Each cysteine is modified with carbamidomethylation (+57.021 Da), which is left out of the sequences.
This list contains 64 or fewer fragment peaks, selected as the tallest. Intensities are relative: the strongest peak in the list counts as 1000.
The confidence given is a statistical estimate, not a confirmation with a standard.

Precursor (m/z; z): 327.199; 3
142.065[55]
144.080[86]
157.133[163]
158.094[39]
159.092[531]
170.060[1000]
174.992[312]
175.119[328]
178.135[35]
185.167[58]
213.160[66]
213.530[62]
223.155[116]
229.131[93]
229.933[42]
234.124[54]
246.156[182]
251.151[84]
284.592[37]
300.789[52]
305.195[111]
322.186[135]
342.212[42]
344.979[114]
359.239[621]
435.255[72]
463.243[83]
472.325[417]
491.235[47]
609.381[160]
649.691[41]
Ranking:
1. WALHILAR, firm, 99%
Elemental formula: C47H74N14O9
Matched intensity: 55%
Backbone bonds with an ion: 5 of 7
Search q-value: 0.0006
Observed mass: 978.575 Da
Order taken from the database: W1-L3
Ions assigned:
142.065[55] ?
144.080[86] ?
157.133[163] ?
158.094[39] y(1)-NH3
159.092[531] W immonium
170.060[1000] ?
174.992[312] ?
175.119[328] y(1)
178.135[35] ?
185.167[58] ?
213.160[66] ?
213.530[62] ?
223.155[116] internal LH-CO
229.131[93] y(2)-NH3
229.933[42] ?
234.124[54] ?
246.156[182] y(2)
251.151[84] internal LH
284.592[37] ?
300.789[52] ?
305.195[111] y(5)++
322.186[135] internal ALH
342.212[42] y(3)-NH3
344.979[114] ?
359.239[621] y(3)
435.255[72] ?
463.243[83] ?
472.325[417] y(4)
491.235[47] ?
609.381[160] y(5)
649.691[41] ?

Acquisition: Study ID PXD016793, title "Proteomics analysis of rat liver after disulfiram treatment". Biological source: Rattus norvegicus. Conditions of this sample: strain: Sprague-Dawley; material: liver; treatment: none (standard diet alone); dose: 0 mg/kg body weight; medium: standard diet; time: 12 weeks. The peptides come from proteins digested with trypsin. Which instrument and fragmentation? Q Exactive and HCD.